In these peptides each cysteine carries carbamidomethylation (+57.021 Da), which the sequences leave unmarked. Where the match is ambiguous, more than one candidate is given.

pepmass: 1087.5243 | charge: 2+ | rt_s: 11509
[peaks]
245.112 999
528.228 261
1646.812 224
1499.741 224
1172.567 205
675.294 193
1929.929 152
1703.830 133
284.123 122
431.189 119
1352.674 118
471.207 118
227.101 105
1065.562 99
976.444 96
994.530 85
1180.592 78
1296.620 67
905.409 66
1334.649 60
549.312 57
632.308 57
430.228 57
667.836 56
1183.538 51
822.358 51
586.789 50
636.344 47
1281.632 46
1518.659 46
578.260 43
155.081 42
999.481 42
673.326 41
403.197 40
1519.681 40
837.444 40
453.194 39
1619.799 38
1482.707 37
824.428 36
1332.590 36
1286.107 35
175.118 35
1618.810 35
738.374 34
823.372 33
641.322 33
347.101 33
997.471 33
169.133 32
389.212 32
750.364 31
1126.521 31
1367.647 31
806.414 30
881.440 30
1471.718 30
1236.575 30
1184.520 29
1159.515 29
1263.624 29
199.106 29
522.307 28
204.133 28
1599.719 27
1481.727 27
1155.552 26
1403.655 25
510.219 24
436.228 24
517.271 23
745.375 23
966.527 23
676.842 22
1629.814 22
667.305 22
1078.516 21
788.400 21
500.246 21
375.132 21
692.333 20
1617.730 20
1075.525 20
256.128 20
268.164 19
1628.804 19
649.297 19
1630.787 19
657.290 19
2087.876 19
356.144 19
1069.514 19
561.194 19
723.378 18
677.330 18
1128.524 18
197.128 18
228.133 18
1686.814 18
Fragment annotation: y2+ at 245.11, y4+ at 471.21, y5+ at 528.23, y6+ at 675.29, y7+ at 822.36, b4+ at 436.23, b5+ at 549.31, b6+ at 636.34, b7+ at 723.38, b8+ at 824.43, b9+ at 881.44, b10+ at 994.53, b11+ at 1065.56, b12+ at 1180.59, b13+ at 1281.63, b13++ at 641.32, b14+ at 1352.67, b14++ at 676.84, b15+ at 1499.74, b16+ at 1646.81, b17+ at 1703.83, b19+ at 1929.93, y2-H2O+ at 227.10, y3-H2O+ at 356.14, y4-H2O+ at 453.19, y5-H2O+ at 510.22, y6-H2O+ at 657.29, y9-H2O+ at 976.44, b8-H2O+ at 806.41, b13-H2O+ at 1263.62, b14-H2O++ at 667.84, b15-H2O+ at 1481.73, b15-NH3+ at 1482.71, b16-H2O+ at 1628.80, b17-NH3+ at 1686.81, a10+ at 966.53, a16+ at 1618.81, precursor-H2O++ at 1078.52, int(GP) at 155.08, int(LN) at 228.13, int(GPE) at 284.12, int(FGPE) at 431.19, b16-H2O+ iso1 at 1629.81
Hits:
- ALNHLSSTGLADTAFFGPEPE (confidence 0.99)
PTMs: none; Elemental formula: C97H144N24O33; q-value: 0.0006; Residues the ladder does not order: A1-H4, P18-E19, P20-E21

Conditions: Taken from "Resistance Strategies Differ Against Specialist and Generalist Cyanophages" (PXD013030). The proteins underwent trypsin digestion. The spectra come from Q Exactive, and fragmentation was by HCD.